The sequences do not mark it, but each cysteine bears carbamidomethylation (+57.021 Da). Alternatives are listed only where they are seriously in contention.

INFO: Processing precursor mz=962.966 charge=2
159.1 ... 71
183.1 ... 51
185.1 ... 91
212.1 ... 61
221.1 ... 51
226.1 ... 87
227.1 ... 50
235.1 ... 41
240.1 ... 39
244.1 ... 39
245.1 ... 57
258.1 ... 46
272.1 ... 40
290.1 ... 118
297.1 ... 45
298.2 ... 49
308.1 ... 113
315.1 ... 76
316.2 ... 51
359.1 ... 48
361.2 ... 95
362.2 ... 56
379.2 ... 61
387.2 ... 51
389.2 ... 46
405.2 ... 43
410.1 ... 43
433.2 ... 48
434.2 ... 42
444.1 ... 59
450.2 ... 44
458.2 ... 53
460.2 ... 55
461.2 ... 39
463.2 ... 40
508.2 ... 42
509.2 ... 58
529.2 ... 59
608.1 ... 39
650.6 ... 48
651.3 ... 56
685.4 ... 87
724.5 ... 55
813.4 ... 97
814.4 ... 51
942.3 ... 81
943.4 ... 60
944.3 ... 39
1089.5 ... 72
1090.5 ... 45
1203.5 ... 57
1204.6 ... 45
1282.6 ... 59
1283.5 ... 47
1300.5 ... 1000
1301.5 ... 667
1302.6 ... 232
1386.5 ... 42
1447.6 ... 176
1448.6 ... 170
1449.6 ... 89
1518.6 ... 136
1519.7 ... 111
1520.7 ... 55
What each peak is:
185.1	y1 +R[Label:13C(6)15N(4)]
298.2	y2 +L
458.2	y3 +C
529.2	y4 +A
685.4	y6 +GV
813.4	y7 +Q
942.3	y8 +E
1089.5	y9 +F
1203.5	y10 +N
1300.5	y11 +P
1447.6	y12 +F
724.5	y12++
1518.6	y13 +A
221.1	b2 +YG
308.1	b3 +S
1282.6	y11-H2O
290.1	b3-H2O
389.2	b4-H2O
460.2	b5-H2O
379.2	a4
450.2	a5
814.4	y7 isotope
943.4	y8 isotope
1090.5	y9 isotope
1204.6	y10 isotope
1301.5	y11 isotope
1448.6	y12 isotope
1519.7	y13 isotope
Candidate sequences: {"YGSVAFPNFEQGVACLR[Label:13C(6)15N(4)]": 0.99}
Modified residues: a heavy SILAC label on R17; Elemental formula: C80[13C]6H127N19[15N]4O25S; Calculated mass: 1923.9177 Da; Bond coverage: 14 of 16; Species: Homo sapiens; Precursor neutral mass: 1923.917 Da; Stretches of unproven order: Y1-G2, G12-V13

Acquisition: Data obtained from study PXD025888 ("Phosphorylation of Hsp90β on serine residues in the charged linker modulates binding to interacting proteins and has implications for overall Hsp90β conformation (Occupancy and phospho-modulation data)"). The sample was taken from Homo sapiens. Data were collected on Orbitrap Fusion. The fragment scans are low resolution (about ±0.5 m/z).